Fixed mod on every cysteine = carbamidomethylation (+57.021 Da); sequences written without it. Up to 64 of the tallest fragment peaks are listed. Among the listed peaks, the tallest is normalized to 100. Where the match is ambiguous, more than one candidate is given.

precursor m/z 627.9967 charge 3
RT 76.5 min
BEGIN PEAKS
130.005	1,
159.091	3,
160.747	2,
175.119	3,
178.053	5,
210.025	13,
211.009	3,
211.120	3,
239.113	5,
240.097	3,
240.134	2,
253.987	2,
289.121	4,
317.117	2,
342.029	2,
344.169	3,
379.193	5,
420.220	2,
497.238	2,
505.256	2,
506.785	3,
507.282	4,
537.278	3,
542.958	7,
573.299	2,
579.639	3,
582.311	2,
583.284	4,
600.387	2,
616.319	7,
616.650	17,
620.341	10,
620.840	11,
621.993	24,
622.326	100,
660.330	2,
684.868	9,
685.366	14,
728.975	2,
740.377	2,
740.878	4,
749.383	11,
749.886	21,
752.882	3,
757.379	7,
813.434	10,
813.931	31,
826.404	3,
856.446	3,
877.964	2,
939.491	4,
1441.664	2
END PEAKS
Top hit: QQKEEGAVRVPPAMWR (very high, 99%)
Precursor mass error: +0.2 ppm; Explained intensity: 61%; Backbone bonds with an ion: 9 of 15; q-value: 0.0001; Observed mass: 1880.968 Da; Stretches of unproven order: G6-V8, P12-W15
Matched peaks:
BEGIN PEAKS
130.005	1 (?),
159.091	3 (immonium W),
160.747	2 (?),
175.119	3 (y1),
178.053	5 (?),
210.025	13 (?),
211.009	3 (?),
211.120	3 (?),
239.113	5 (b2-H2O),
240.097	3 (b2-NH3),
240.134	2 (?),
253.987	2 (?),
289.121	4 (?),
317.117	2 (?),
342.029	2 (?),
344.169	3 (y2-NH3),
379.193	5 (y6++),
420.220	2 (y7-NH3++),
497.238	2 (b4-NH3),
505.256	2 (b9-NH3++),
506.785	3 (y8++),
507.282	4 (?),
537.278	3 (?),
542.958	7 (?),
573.299	2 (?),
579.639	3 (?),
582.311	2 (?),
583.284	4 (?),
600.387	2 (?),
616.319	7 (?),
616.650	17 (?),
620.341	10 (y11++),
620.840	11 (y11++ isotope),
621.993	24 (precursor-H2O+++),
622.326	100 (precursor-NH3+++),
660.330	2 (y5),
684.868	9 (y12++),
685.366	14 (y12++ isotope),
728.975	2 (?),
740.377	2 (y13-H2O++),
740.878	4 (y13-NH3++),
749.383	11 (y13++),
749.886	21 (?),
752.882	3 (b14-NH3++),
757.379	7 (y6),
813.434	10 (y14++),
813.931	31 (?),
826.404	3 (?),
856.446	3 (y7),
877.964	2 (?),
939.491	4 (?),
1441.664	2 (?)
END PEAKS

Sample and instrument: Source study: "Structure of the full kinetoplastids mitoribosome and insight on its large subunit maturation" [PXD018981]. Organisms in this study: Leishmania tarentolae and Trypanosoma cruzi cruzi. Cleavage enzyme: trypsin. Run on Q Exactive.